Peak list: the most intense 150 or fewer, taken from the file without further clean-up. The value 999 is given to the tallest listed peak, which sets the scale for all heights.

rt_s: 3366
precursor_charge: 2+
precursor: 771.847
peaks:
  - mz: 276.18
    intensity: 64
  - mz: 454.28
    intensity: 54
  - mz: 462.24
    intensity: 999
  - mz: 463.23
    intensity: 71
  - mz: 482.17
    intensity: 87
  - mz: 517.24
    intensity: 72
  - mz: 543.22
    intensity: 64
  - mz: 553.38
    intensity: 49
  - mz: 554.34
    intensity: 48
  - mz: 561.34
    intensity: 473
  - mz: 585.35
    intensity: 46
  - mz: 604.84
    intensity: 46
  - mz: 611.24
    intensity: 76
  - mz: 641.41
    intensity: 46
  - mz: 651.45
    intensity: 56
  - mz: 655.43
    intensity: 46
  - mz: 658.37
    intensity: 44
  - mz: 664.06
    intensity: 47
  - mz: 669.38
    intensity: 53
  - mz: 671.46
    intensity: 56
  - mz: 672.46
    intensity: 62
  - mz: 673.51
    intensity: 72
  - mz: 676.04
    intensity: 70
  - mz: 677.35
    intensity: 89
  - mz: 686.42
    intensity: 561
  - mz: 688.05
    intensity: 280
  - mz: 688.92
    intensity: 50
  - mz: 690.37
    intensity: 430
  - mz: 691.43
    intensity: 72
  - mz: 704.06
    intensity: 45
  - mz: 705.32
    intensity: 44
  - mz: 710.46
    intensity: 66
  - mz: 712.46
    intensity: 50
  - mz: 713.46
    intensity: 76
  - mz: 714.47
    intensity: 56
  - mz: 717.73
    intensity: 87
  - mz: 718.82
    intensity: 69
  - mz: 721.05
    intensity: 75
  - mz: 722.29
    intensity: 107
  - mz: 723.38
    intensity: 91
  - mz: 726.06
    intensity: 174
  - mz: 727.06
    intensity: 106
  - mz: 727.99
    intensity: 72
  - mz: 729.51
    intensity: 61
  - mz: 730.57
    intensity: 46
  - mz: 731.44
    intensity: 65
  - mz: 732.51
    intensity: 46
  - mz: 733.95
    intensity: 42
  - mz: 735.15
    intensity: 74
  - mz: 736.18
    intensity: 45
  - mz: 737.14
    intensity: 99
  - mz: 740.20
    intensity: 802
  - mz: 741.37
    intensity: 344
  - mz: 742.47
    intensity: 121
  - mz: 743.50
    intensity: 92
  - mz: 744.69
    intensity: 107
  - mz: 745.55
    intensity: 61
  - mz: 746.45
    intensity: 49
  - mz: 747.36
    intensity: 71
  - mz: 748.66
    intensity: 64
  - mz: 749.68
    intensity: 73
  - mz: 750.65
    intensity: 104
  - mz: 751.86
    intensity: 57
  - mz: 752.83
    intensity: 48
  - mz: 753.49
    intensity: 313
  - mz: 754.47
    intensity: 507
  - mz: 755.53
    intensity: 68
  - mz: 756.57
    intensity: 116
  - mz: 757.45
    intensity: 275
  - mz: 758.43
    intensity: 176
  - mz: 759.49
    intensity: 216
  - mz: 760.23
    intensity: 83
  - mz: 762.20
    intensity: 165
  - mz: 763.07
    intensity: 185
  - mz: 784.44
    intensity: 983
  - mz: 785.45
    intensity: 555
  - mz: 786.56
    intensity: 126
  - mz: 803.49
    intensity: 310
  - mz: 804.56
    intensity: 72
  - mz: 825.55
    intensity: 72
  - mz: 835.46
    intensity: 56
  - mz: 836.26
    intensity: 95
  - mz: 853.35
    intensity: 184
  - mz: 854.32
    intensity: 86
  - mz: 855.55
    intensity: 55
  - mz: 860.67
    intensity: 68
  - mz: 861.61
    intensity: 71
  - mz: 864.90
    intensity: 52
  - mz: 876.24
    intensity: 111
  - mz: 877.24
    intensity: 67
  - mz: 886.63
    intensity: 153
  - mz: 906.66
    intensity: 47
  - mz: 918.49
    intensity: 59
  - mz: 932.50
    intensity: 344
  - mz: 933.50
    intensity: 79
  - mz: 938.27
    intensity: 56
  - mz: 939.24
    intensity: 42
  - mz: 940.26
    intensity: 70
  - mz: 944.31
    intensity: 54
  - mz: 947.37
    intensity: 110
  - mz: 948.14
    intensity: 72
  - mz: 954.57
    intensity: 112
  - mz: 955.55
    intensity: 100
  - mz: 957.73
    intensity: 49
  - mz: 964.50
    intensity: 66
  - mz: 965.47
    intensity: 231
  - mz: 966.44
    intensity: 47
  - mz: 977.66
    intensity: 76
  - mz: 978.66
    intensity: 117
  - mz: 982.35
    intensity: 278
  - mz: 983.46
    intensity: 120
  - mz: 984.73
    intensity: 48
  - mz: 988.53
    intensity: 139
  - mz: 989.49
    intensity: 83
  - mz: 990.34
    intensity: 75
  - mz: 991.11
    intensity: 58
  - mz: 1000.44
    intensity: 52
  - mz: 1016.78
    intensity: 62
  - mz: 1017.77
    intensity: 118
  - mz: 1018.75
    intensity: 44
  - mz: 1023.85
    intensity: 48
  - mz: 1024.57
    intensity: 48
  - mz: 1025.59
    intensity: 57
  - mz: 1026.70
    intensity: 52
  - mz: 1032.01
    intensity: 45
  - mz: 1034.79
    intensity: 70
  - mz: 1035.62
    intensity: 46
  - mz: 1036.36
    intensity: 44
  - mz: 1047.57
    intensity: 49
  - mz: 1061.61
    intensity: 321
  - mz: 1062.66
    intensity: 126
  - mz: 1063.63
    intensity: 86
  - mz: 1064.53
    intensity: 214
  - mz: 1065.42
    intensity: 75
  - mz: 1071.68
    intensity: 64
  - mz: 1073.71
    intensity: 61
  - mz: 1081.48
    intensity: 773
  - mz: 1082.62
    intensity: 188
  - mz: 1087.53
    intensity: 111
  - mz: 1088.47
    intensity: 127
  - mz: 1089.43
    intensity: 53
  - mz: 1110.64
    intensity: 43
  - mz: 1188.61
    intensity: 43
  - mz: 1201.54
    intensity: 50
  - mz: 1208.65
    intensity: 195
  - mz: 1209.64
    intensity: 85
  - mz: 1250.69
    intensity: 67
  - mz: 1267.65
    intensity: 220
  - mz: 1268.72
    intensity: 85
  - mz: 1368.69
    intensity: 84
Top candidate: GNYM[Oxidation]EELEVWTR
Confidence: 0.99
Next best: none
PTMs: oxidation on M4 | Chemical formula: C67H99N17O23S | Intensity explained: 44% | Order not fixed by the main ion series: G1-N2
Fragment ions: 276.18 -> y2 | 454.28 -> a4 | 462.24 -> y3 | 463.23 -> y3 13C | 482.17 -> b4 | 561.34 -> y4 | 611.24 -> b5 | 686.42 -> y10++ | 690.37 -> y5 | 691.43 -> y5 13C | 722.29 -> b6-H2O | 740.20 -> b6 | 741.37 -> b6 13C | 763.07 -> precursor-H2O++ | 803.49 -> y6 | 804.56 -> y6 13C | 836.26 -> b7-NH3 | 853.35 -> b7 | 854.32 -> b7 13C | 932.50 -> y7 | 933.50 -> y7 13C | 965.47 -> b8-NH3 | 966.44 -> b8-NH3 13C | 982.35 -> b8 | 983.46 -> b8 13C | 1061.61 -> y8 | 1062.66 -> y8 13C | 1064.53 -> b9-NH3 | 1065.42 -> b9-NH3 13C | 1081.48 -> b9 | 1082.62 -> b9 13C | 1208.65 -> y9 | 1209.64 -> y9 13C | 1267.65 -> b10 | 1268.72 -> b10 13C | 1368.69 -> b11

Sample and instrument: Recorded for this sample: run type: fraction series; organism: Methanosaeta and Candidatus Velamenicoccus archaeovorus (enrichment culture); material: cells; medium: methanogenic medium with limonene as carbon source; extract: 10 000 S pellet (10kS cells); fraction: gel slice 01. The proteins had been digested by trypsin. Instrument and fragmentation method: LTQ Orbitrap Velos, CID. Fragments were measured at unit resolution, so match them within 0.5 m/z.